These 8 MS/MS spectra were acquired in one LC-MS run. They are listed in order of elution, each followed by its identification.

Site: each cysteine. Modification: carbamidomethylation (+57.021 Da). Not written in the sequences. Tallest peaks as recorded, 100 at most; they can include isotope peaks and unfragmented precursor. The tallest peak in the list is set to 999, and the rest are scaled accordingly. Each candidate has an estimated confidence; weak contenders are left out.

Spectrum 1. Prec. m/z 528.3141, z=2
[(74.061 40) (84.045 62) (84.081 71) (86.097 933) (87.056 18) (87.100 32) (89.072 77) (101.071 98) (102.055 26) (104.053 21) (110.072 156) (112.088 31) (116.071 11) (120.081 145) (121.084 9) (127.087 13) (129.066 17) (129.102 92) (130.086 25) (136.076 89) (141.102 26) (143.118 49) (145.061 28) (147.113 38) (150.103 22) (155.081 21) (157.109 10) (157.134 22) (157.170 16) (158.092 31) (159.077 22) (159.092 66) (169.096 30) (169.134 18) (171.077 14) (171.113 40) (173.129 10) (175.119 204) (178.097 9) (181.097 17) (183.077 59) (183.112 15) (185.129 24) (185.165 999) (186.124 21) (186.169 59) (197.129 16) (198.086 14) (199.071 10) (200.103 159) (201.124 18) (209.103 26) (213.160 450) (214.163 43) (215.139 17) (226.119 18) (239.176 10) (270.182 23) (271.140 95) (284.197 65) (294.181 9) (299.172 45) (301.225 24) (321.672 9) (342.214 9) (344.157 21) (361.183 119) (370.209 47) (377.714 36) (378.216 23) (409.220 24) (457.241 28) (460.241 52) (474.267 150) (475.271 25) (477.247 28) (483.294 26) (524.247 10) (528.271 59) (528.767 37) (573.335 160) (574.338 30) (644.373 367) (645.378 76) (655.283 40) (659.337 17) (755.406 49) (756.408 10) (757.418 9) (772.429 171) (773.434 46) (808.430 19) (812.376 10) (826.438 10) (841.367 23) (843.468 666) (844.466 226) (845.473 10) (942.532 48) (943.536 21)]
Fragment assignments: [(175.119, "y1 +R"), (361.183, "y3 +GE"), (474.267, "y4 +L"), (573.335, "y5 +V"), (644.373, "y6 +A"), (772.429, "y7 +Q"), (843.468, "y8 +A"), (942.532, "y9 +V"), (213.160, "b2 +LV"), (284.197, "b3 +A"), (483.294, "b5 +QA"), (157.109, "y1-H2O"), (158.092, "y1-NH3"), (344.157, "y3-NH3"), (457.241, "y4-NH3"), (755.406, "y7-NH3"), (377.714, "y7-H2O++"), (826.438, "y8-NH3"), (185.165, "a2"), (143.118, "int. VA-CO"), (171.113, "int. VA"), (200.103, "int. AQ"), (270.182, "int. VLG"), (271.140, "int. AQA"), (299.172, "int. VAQ"), (370.209, "int. VAQA"), (84.045, "imm E-H2O"), (86.097, "imm L/I"), (101.071, "imm Q"), (102.055, "imm E"), (112.088, "imm R-NH3"), (87.100, "imm L/I iso1"), (186.169, "a2 iso1"), (214.163, "b2 iso1"), (378.216, "y7-H2O++ iso1"), (475.271, "y4 iso1"), (574.338, "y5 iso1"), (645.378, "y6 iso1"), (756.408, "y7-NH3 iso1"), (773.434, "y7 iso1"), (844.466, "y8 iso1"), (845.473, "y8 iso2"), (943.536, "y9 iso1")]
Sequence: LVAQAVLGER
How sure: 0.99
Molecular formula: C46H82N14O14
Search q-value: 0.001

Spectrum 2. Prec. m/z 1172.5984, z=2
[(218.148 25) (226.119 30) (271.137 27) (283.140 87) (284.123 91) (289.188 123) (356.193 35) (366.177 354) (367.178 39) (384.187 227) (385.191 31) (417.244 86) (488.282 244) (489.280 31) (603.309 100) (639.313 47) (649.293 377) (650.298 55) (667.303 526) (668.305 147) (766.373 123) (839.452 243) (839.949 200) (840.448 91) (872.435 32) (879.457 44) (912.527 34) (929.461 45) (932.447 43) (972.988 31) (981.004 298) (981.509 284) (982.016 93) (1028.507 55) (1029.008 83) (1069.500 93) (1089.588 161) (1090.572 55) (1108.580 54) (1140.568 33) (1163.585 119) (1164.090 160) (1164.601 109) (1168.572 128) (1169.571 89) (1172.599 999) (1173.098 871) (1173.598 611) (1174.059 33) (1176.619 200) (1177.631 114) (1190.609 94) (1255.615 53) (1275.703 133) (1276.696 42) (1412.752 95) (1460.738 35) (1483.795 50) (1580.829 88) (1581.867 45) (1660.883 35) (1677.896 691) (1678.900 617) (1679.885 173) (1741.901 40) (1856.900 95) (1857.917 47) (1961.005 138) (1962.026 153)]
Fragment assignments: [(218.148, "y2 +AK"), (289.188, "y3 +A"), (417.244, "y4 +Q"), (488.282, "y5 +A"), (603.309, "y6 +D"), (766.373, "y7 +Y"), (879.457, "y8 +L"), (1089.588, "y10 +PL"), (1176.619, "y11 +S"), (1275.703, "y12 +V"), (1412.752, "y13 +H"), (1483.795, "y14 +A"), (1580.829, "y15 +P"), (1677.896, "y16 +P"), (839.452, "y16++"), (1961.005, "y19 +PGE"), (981.004, "y19++"), (226.119, "b3 +PGA"), (283.140, "b4 +G"), (384.187, "b5 +T"), (667.303, "b8 +PGE"), (932.447, "b11 +PPA"), (1069.500, "b12 +H"), (1168.572, "b13 +V"), (1255.615, "b14 +S"), (1741.901, "b18"), (1856.900, "b19 +D"), (1028.507, "b21++ +AQ"), (1660.883, "y16-NH3"), (366.177, "b5-H2O"), (649.293, "b8-H2O"), (356.193, "a5"), (639.313, "a8"), (1163.585, "precursor-H2O++"), (1172.599, "precursor++"), (271.137, "int. AQA"), (284.123, "int. PGE"), (367.178, "b5-H2O iso1"), (385.191, "b5 iso1"), (650.298, "b8-H2O iso1"), (668.305, "b8 iso1"), (839.949, "y16++ iso1"), (840.448, "y16++ iso2"), (981.509, "y19++ iso1"), (982.016, "y19++ iso2"), (1029.008, "b21++ iso1"), (1164.090, "precursor-H2O++ iso1"), (1164.601, "precursor-H2O++ iso2"), (1169.571, "b13 iso1"), (1173.098, "precursor++ iso1"), (1173.598, "precursor++ iso2"), (1177.631, "y11 iso1"), (1276.696, "y12 iso1"), (1678.900, "y16 iso1"), (1857.917, "b19 iso1")]
Sequence: PGAGTPGEPPAHVSPLLYDAQAAK
How sure: 0.99
Molecular formula: C105H162N28O33
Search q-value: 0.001

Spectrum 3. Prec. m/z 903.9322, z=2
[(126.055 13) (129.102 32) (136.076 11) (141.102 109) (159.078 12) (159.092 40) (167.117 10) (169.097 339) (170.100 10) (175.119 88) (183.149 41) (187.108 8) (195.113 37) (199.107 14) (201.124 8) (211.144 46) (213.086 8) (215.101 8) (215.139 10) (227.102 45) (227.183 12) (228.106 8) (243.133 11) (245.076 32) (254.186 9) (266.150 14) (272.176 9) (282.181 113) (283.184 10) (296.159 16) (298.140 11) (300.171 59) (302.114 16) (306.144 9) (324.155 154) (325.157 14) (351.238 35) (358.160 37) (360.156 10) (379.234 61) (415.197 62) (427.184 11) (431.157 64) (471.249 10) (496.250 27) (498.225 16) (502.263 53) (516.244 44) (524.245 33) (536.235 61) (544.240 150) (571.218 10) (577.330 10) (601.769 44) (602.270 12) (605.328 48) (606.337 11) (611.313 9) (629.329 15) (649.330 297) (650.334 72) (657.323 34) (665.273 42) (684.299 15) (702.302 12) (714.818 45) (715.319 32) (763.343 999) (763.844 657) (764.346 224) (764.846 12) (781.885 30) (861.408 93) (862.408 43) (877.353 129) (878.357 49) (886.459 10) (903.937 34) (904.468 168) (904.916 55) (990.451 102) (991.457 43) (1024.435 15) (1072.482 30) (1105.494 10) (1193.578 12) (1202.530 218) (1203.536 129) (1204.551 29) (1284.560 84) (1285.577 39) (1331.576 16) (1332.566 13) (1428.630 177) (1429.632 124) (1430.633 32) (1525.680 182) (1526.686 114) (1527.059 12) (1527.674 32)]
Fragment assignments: [(175.119, "y1 +R"), (502.263, "y4 +PTE"), (649.330, "y5 +F"), (861.408, "y7 +PD"), (990.451, "y8 +E"), (1202.530, "y10 +PD"), (601.769, "y10++"), (1331.576, "y11 +E"), (1428.630, "y12 +P"), (714.818, "y12++"), (1525.680, "y13 +P"), (763.343, "y13++"), (169.097, "b2 +PA"), (282.181, "b3 +L"), (379.234, "b4 +P"), (605.328, "b6 +PE"), (544.240, "y9-H2O++"), (141.102, "a2"), (254.186, "a3"), (351.238, "a4"), (577.330, "a6"), (167.117, "int. PP-CO"), (183.149, "int. LP-CO"), (195.113, "int. PP"), (199.107, "int. PT"), (211.144, "int. LP"), (213.086, "int. PD"), (227.102, "int. PE"), (245.076, "int. DE"), (306.144, "int. PPE-H2O"), (324.155, "int. PPE"), (360.156, "int. PDF"), (536.235, "int. PPEPD"), (665.273, "int. PPEPDE"), (170.100, "b2 iso1"), (228.106, "int. PE iso1"), (283.184, "b3 iso1"), (325.157, "int. PPE iso1"), (602.270, "y10++ iso1"), (606.337, "b6 iso1"), (650.334, "y5 iso1"), (715.319, "y12++ iso1"), (763.844, "y13++ iso1"), (764.346, "y13++ iso2"), (764.846, "y13++ iso3"), (862.408, "y7 iso1"), (991.457, "y8 iso1"), (1203.536, "y10 iso1"), (1429.632, "y12 iso1"), (1430.633, "y12 iso2"), (1526.686, "y13 iso1")]
Sequence: PALPPEPDEPDFPTER
How sure: 0.99
Molecular formula: C81H119N19O28
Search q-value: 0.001

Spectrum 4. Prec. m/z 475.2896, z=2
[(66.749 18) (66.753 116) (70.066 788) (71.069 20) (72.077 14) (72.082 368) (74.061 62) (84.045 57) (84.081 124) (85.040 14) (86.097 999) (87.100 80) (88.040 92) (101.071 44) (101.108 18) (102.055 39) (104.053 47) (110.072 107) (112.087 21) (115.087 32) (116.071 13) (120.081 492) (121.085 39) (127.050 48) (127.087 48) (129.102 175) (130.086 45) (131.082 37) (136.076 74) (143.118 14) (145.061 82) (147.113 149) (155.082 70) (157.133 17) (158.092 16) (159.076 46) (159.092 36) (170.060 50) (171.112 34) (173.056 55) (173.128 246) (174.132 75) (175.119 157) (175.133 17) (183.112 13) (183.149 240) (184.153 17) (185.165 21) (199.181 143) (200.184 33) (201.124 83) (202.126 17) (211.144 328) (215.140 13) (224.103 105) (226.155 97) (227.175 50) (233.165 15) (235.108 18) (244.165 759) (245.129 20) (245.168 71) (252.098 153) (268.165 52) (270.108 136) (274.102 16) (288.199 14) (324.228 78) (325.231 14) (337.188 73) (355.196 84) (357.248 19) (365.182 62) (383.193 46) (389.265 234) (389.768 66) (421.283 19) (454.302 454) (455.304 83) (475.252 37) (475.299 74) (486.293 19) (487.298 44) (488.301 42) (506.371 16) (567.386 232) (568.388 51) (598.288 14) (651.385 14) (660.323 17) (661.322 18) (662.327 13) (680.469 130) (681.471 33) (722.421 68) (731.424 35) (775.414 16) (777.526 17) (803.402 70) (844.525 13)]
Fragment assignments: [(147.113, "y1 +K"), (244.165, "y2 +P"), (357.248, "y3 +L"), (454.302, "y4 +P"), (567.386, "y5 +I"), (680.469, "y6 +L"), (777.526, "y7 +P"), (389.265, "y7++"), (173.056, "b2 +DG"), (270.108, "b3 +P"), (383.193, "b4 +L"), (129.102, "y1-H2O"), (130.086, "y1-NH3"), (226.155, "y2-H2O"), (252.098, "b3-H2O"), (365.182, "b4-H2O"), (88.040, "a1"), (145.061, "a2"), (355.196, "a4"), (127.087, "int. GP-CO"), (155.082, "int. GP"), (183.149, "int. PL-CO"), (199.181, "int. LI-CO"), (211.144, "int. PL"), (227.175, "int. LI"), (268.165, "int. GPL"), (324.228, "int. PLI"), (421.283, "int. PLIP"), (70.066, "imm P"), (84.081, "imm K-NH3"), (86.097, "imm L/I"), (101.108, "imm K"), (71.069, "imm P iso1"), (87.100, "imm L/I iso1"), (184.153, "int. PL-CO iso1"), (200.184, "int. LI-CO iso1"), (245.168, "y2 iso1"), (325.231, "int. PLI iso1"), (389.768, "y7++ iso1"), (455.304, "y4 iso1"), (568.388, "y5 iso1"), (681.471, "y6 iso1")]
Sequence: DGPLIPLPK
How sure: 0.99
Molecular formula: C45H76N10O12
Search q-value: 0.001

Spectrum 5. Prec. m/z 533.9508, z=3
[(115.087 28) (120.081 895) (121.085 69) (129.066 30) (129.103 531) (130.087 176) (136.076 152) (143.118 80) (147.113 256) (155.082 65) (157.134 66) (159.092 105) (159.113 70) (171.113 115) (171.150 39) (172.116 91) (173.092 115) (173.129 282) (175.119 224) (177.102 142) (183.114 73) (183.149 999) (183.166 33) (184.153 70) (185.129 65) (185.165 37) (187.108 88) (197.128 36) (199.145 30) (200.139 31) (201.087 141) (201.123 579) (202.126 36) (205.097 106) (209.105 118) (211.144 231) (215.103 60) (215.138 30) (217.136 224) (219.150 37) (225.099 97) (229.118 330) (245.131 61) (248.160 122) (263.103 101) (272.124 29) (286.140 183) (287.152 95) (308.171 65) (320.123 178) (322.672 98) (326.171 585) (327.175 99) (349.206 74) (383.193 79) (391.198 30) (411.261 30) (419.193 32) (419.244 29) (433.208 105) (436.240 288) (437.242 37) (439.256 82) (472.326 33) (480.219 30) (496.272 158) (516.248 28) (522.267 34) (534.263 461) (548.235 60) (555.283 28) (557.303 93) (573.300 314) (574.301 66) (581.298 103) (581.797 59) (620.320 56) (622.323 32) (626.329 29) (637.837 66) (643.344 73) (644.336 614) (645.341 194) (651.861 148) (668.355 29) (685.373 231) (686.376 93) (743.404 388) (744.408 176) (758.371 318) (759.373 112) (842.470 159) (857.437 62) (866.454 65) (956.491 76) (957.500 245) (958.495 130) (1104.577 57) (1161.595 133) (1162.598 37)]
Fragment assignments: [(147.113, "y1 +K"), (248.160, "y2 +T"), (349.206, "y3 +T"), (436.240, "y4 +S"), (573.300, "y5 +H"), (287.152, "y5++"), (644.336, "y6 +A"), (322.672, "y6++"), (743.404, "y7 +V"), (842.470, "y8 +V"), (957.500, "y9 +D"), (1104.577, "y10 +F"), (1161.595, "y11 +G"), (581.298, "y11++"), (637.837, "y12++ +L"), (211.144, "b2 +PL"), (326.171, "b3 +D"), (439.256, "b4 +L"), (496.272, "b5 +G"), (643.344, "b6 +F"), (758.371, "b7 +D"), (857.437, "b8 +V"), (626.329, "b12++"), (129.103, "y1-H2O"), (130.087, "y1-NH3"), (555.283, "y5-H2O"), (183.149, "a2"), (411.261, "a4"), (143.118, "int. LG-CO"), (171.113, "int. LG"), (171.150, "int. VV-CO"), (177.102, "int. GF-CO"), (187.108, "int. DV-CO"), (199.145, "int. VV"), (201.123, "int. LD-CO"), (205.097, "int. GF"), (209.105, "int. AH"), (215.103, "int. DV"), (225.099, "int. HS"), (229.118, "int. LD"), (263.103, "int. FD"), (286.140, "int. DLG"), (308.171, "int. VAH"), (320.123, "int. GFD"), (419.193, "int. GFDV"), (433.208, "int. DLGF"), (120.081, "imm F"), (121.085, "imm F iso1"), (184.153, "a2 iso1"), (202.126, "int. LD-CO iso1"), (327.175, "b3 iso1"), (437.242, "y4 iso1"), (574.301, "y5 iso1"), (581.797, "y11++ iso1"), (645.341, "y6 iso1"), (744.408, "y7 iso1"), (759.373, "b7 iso1"), (1162.598, "y11 iso1")]
Sequence: PLDLGFDVVAHSTTK
How sure: 0.99
Molecular formula: C72H114N18O23
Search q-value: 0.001

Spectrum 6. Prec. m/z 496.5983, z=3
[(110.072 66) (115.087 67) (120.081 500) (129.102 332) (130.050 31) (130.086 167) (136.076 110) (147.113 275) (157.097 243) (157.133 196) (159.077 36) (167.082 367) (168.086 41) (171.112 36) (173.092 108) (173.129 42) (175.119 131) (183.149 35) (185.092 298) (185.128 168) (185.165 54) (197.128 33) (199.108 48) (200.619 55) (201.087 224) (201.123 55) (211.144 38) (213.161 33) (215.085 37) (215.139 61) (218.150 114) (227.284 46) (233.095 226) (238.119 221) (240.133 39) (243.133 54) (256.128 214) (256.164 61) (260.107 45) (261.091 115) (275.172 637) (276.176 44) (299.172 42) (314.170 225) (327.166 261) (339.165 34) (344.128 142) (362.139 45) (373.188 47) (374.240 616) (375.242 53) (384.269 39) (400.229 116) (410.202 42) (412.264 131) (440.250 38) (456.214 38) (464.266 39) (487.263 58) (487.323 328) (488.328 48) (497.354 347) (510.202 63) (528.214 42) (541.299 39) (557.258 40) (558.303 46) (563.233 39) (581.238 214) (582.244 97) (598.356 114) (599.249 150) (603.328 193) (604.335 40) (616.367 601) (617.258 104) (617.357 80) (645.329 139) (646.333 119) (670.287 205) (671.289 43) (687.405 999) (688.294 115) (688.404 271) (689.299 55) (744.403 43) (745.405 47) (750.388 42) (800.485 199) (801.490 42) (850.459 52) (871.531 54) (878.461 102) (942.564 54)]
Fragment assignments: [(147.113, "y1 +K"), (218.150, "y2 +A"), (275.172, "y3 +G"), (374.240, "y4 +V"), (487.323, "y5 +I"), (616.367, "y6 +E"), (687.405, "y7 +A"), (800.485, "y8 +L"), (871.531, "y9 +A"), (942.564, "y10 +A"), (261.091, "b2 +EM"), (362.139, "b3 +T"), (617.258, "b6 +PSA"), (688.294, "b7 +A"), (129.102, "y1-H2O"), (130.086, "y1-NH3"), (598.356, "y6-H2O"), (344.128, "b3-H2O"), (528.214, "b5-H2O"), (599.249, "b6-H2O"), (670.287, "b7-H2O"), (233.095, "a2"), (157.097, "int. VG"), (157.133, "int. AL-CO"), (159.077, "int. SA"), (167.082, "int. PS-H2O"), (171.112, "int. TP-CO"), (173.092, "int. AE-CO"), (185.092, "int. PS"), (185.128, "int. AL"), (185.165, "int. IV-CO"), (199.108, "int. TP"), (201.087, "int. AE"), (213.161, "int. IV"), (215.139, "int. EI-CO"), (238.119, "int. PSA-H2O"), (243.133, "int. EI"), (256.128, "int. PSA"), (256.164, "int. AAL"), (314.170, "int. LAE"), (327.166, "int. PSAA"), (440.250, "int. PSAAL"), (168.086, "int. PS-H2O iso1"), (276.176, "y3 iso1"), (375.242, "y4 iso1"), (488.328, "y5 iso1"), (671.289, "b7-H2O iso1"), (688.404, "y7 iso1"), (689.299, "b7 iso1"), (801.490, "y8 iso1")]
Sequence: EMTPSAALAEIVGAK
How sure: 0.99
Molecular formula: C64H110N16O22S
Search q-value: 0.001

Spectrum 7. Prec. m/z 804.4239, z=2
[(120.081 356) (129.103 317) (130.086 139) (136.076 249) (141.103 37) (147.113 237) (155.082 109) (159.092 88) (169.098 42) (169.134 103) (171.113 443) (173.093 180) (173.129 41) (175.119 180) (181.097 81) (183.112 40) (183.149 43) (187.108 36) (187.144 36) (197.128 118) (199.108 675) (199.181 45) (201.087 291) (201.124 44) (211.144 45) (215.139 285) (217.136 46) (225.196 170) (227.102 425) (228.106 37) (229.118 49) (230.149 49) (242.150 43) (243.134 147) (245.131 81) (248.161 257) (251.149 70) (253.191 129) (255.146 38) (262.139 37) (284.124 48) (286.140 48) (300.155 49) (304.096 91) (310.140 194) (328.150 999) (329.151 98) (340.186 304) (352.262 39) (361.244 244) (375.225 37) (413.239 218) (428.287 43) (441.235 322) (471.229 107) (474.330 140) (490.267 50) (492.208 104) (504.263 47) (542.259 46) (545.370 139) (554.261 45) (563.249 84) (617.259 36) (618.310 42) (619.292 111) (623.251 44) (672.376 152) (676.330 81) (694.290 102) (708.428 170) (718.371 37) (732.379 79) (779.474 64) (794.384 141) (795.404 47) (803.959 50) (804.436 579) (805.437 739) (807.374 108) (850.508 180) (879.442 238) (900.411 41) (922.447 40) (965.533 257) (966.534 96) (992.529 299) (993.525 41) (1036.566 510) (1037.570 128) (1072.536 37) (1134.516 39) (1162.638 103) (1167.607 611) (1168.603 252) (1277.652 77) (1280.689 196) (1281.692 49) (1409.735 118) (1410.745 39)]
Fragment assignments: [(147.113, "y1 +K"), (248.161, "y2 +T"), (361.244, "y3 +L"), (474.330, "y4 +I"), (545.370, "y5 +A"), (708.428, "y6 +Y"), (779.474, "y7 +A"), (850.508, "y8 +A"), (965.533, "y9 +D"), (1036.566, "y10 +A"), (1167.607, "y11 +M"), (1280.689, "y12 +I"), (1409.735, "y13 +E"), (199.108, "b2 +TP"), (328.150, "b3 +E"), (441.235, "b4 +I"), (900.411, "b9"), (1134.516, "b11 +YA"), (129.103, "y1-H2O"), (130.086, "y1-NH3"), (230.149, "y2-H2O"), (181.097, "b2-H2O"), (310.140, "b3-H2O"), (554.261, "b5-H2O"), (171.113, "a2"), (300.155, "a3"), (413.239, "a4"), (187.144, "int. LT-CO"), (197.128, "int. LT-H2O"), (215.139, "int. LT"), (217.136, "int. IM-CO"), (227.102, "int. PE"), (243.134, "int. EI"), (245.131, "int. IM"), (340.186, "int. PEI"), (471.229, "int. PEIM"), (136.076, "imm Y"), (228.106, "int. PE iso1"), (329.151, "b3 iso1"), (966.534, "y9 iso1"), (1037.570, "y10 iso1"), (1168.603, "y11 iso1"), (1281.692, "y12 iso1"), (1410.745, "y13 iso1")]
Sequence: TPEIMADAAYAILTK
How sure: 0.99
Molecular formula: C72H118N16O23S
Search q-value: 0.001

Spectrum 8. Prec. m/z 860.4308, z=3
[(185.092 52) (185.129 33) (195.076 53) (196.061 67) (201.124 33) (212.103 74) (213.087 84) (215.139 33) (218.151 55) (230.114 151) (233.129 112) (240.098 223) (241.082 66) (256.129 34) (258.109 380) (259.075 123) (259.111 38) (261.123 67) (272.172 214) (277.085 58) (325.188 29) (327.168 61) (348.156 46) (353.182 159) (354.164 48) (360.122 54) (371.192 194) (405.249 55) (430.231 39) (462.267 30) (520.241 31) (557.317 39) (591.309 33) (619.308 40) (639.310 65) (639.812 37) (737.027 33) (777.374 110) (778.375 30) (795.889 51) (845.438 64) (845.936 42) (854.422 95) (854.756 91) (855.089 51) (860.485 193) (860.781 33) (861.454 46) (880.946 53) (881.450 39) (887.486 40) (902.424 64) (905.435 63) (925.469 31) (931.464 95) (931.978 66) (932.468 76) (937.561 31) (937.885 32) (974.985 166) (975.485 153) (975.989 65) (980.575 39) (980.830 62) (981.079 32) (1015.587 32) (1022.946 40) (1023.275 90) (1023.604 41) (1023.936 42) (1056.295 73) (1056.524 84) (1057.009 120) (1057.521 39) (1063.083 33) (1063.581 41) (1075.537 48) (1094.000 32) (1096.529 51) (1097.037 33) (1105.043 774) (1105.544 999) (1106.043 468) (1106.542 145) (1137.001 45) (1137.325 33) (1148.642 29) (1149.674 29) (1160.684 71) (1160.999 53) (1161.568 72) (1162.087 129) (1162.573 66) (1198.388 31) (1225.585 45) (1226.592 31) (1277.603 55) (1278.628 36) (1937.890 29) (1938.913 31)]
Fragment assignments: [(272.172, "y2 +PR"), (557.317, "y4 +RE"), (902.424, "y7 +ESE"), (1277.603, "y10 +IFD"), (639.310, "y10++"), (795.889, "y13++ +VVD"), (845.438, "y14++ +V"), (880.946, "y15++ +A"), (931.464, "y16++ +T"), (974.985, "y17++ +S"), (1056.524, "y18++ +Y"), (1105.043, "y19++ +P"), (737.027, "y19+++"), (1161.568, "y20++ +I"), (258.109, "b2 +QE"), (371.192, "b3 +I"), (1096.529, "y19-NH3++"), (240.098, "b2-H2O"), (241.082, "b2-NH3"), (353.182, "b3-H2O"), (354.164, "b3-NH3"), (230.114, "a2"), (854.422, "precursor-H2O+++"), (233.129, "int. PY-CO"), (261.123, "int. PY"), (348.156, "int. PYS"), (520.241, "int. PYSTA"), (619.308, "int. PYSTAV"), (259.111, "b2 iso1"), (639.812, "y10++ iso1"), (845.936, "y14++ iso1"), (854.756, "precursor-H2O+++ iso1"), (855.089, "precursor-H2O+++ iso2"), (881.450, "y15++ iso1"), (975.485, "y17++ iso1"), (975.989, "y17++ iso2"), (1097.037, "y19-NH3++ iso1"), (1105.544, "y19++ iso1"), (1106.043, "y19++ iso2"), (1106.542, "y19++ iso3")]
Sequence: QEIPYSTAVVVDIFDESEREPR
How sure: 0.90
Molecular formula: C113H175N29O40
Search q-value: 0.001

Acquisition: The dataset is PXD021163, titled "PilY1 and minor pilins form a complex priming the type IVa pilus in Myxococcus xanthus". Sample source (organism): Myxococcus xanthus DK 1622. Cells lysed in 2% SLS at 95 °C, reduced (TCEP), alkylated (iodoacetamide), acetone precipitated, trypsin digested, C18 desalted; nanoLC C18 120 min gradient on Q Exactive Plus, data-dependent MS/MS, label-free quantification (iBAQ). Sample details: strain: DK1622 derivative. Proteins were subjected to digestion with trypsin.